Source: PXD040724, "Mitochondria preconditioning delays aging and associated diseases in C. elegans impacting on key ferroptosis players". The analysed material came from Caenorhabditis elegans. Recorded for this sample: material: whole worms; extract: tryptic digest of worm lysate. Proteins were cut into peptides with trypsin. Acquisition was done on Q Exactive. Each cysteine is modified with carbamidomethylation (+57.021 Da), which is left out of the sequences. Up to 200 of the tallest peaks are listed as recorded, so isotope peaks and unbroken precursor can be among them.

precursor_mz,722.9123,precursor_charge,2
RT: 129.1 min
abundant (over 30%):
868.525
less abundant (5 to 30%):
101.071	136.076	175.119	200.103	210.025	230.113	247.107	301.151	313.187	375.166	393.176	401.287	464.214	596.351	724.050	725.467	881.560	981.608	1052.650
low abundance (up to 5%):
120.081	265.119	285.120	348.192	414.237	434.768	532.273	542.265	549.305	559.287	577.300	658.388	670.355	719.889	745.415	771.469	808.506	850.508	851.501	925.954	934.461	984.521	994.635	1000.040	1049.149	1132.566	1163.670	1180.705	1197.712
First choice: YTQALPLAADLIR
Probability: 0.99
Mods: none; Chemical formula: C66H109N17O19; Monoisotopic mass: 1443.8086 Da; Mass error: +1.0 ppm; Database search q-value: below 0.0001; Protein match: Probable 26S proteasome regulatory subunit rpn-6.1 (rpn-6.1, Q20938); Location: 158-170; Organism: Caenorhabditis elegans; Residues the ladder does not order: Y1-T2, A8-D10
Identified fragments: 175.119 is y_1, 401.287 is y_3, 658.388 is y_6, 771.469 is y_7, 868.525 is y_8, 434.768 is y_8 2+, 981.608 is y_9, 1052.650 is y_10, 1180.705 is y_11, 265.119 is b_2, 393.176 is b_3, 464.214 is b_4, 577.300 is b_5, 850.508 is y_8-H2O, 851.501 is y_8-NH3, 1163.670 is y_11-NH3, 247.107 is b_2-H2O, 375.166 is b_3-H2O, 559.287 is b_5-H2O, 549.305 is a_5, 200.103 is internal QA, 230.113 is internal TQ, 301.151 is internal TQA, 313.187 is internal QAL, 414.237 is internal TQAL, 101.071 is immonium Q, 136.076 is immonium Y